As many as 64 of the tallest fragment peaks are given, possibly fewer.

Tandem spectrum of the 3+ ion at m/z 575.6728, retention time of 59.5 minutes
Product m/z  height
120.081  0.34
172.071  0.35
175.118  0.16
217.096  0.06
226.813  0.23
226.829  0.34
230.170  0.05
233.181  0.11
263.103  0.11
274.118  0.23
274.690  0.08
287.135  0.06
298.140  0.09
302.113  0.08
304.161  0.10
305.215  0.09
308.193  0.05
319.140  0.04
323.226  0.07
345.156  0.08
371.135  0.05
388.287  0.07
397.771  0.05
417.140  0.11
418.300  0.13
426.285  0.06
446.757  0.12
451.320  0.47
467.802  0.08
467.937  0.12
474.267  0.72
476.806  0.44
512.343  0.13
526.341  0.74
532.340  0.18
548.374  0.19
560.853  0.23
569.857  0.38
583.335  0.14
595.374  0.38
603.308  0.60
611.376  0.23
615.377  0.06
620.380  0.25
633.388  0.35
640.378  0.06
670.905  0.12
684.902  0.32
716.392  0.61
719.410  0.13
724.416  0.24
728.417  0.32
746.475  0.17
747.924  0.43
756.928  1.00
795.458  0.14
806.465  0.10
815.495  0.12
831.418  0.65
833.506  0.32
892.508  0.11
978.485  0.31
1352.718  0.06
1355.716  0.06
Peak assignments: 305.22 [tag ion]; 418.30 [b1]; 446.76 [y6^2+]; 451.32 [y1]; 532.34 [b2]; 595.37 [y3]; 615.38 [b3-H2O]; 633.39 [b3]; 724.42 [y4]; 746.48 [b4]; 795.46 [y5]; 815.50 [b5-H2O]; 833.51 [b5]; 892.51 [y6]
Call: [+304.2071]-LNTLSPAEGSK[+304.2071] (0.99)
Elemental formula: C63[13C]14H131N15[15N]4O24
Monoisotopic mass: 1723.9965 Da
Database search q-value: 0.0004
Neutral mass: 1723.997 Da
Order taken from the database: G9-S10

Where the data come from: Cleavage enzyme: trypsin. Data acquired on Orbitrap Fusion Lumos.